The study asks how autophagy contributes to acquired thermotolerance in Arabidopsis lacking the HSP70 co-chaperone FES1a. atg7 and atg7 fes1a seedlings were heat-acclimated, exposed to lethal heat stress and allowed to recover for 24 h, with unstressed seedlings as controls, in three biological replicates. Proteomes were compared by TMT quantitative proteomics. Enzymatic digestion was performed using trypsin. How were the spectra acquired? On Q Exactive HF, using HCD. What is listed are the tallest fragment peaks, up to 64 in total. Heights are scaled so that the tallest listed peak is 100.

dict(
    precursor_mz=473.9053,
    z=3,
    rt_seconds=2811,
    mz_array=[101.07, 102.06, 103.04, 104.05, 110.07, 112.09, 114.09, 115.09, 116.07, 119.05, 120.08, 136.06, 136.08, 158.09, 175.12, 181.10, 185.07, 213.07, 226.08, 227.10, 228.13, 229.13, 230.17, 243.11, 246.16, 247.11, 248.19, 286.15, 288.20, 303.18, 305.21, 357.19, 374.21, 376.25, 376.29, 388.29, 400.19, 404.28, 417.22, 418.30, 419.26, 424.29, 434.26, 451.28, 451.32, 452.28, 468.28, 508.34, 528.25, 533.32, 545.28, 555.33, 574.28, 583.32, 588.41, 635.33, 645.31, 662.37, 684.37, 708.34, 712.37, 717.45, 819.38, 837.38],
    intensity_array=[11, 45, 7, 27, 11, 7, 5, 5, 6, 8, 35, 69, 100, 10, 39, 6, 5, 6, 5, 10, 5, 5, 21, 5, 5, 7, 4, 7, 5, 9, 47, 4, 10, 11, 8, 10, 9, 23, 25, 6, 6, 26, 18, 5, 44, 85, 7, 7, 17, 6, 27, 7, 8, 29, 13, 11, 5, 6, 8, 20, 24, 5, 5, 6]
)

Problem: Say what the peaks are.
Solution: 175.12 [y1], 303.18 [y2], 417.22 [y3], 545.28 [y4], 708.34 [y5], 837.38 [y6], 452.28 [b1], 583.32 [b2], 712.37 [b3], 158.09 [y1-17], 286.15 [y2-17], 400.19 [y3-17], 528.25 [y4-17], 819.38 [y6-18], 424.29 [a1], 555.33 [a2], 684.37 [a3], 243.11 [internal QN], 101.07 [Imm-Q], 102.06 [Imm-E], 104.05 [Imm-M], 112.09 [Imm-R-17], 120.08 [Imm-F], 136.08 [Imm-Y], 305.21 [tag ion]

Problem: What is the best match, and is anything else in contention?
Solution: [TMTpro]-FMEYQNQR 99%

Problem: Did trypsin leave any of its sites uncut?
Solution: No missed cleavages.

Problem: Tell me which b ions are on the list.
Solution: b1, b2 and b3.

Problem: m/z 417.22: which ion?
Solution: You are looking at y3 at m/z 417.22, which corresponds to the last 3 residues (NQR), charge 1+.

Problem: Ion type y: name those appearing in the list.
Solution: y1, y2, y3, y4, y5 and y6.